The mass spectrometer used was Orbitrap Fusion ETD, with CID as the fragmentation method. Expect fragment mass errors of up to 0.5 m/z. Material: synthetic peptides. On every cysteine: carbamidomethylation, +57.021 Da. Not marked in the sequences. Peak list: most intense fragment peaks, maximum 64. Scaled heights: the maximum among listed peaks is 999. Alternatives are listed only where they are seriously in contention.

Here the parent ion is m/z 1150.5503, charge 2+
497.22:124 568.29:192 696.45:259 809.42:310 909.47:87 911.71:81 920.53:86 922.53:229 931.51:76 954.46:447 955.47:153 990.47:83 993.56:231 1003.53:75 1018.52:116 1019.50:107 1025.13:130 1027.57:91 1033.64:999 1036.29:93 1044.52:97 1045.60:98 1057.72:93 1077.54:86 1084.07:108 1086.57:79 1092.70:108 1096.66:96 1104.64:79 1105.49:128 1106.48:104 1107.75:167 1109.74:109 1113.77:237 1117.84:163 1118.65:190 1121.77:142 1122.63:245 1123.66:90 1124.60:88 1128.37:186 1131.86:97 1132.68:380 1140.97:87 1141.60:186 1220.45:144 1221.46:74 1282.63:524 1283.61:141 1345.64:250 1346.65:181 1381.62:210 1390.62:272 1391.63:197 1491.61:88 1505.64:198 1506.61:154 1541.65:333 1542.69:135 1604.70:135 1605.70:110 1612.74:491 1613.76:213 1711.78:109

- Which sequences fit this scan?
  1. FSPEQVACVCEALLQAGHAGR, near certain

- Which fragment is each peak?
  m/z 497.22: y5
m/z 568.29: y6
m/z 696.45: y7
m/z 809.42: y8
m/z 920.53: y17^2
m/z 922.53: y9
m/z 990.47: a9
m/z 993.56: y10
m/z 1018.52: b9
m/z 1033.64: y19^2
m/z 1104.64: y11-H2O
m/z 1122.63: y11
m/z 1123.66: y11 isotope
m/z 1141.60: precursor-H2O^2
m/z 1282.63: y12
m/z 1283.61: y12 isotope
m/z 1381.62: y13
m/z 1491.61: b13
m/z 1541.65: y14
m/z 1542.69: y14 isotope
m/z 1604.70: b14
m/z 1605.70: b14 isotope
m/z 1612.74: y15
m/z 1613.76: y15 isotope
m/z 1711.78: y16

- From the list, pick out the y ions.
  y5, y6, y7, y8, y9, y10, y11, y12, y13, y14, y15, y16, y17 and y19.

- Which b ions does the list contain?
  b9, b13 and b14.

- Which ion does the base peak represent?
  m/z 1033.64 = y19^2; the last 19 residues (PEQVACVCEALLQAGHAGR), charge 2+.

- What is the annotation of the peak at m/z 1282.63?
  At m/z 1282.63: y12, corresponding to the last 12 residues (CEALLQAGHAGR), charge 1+.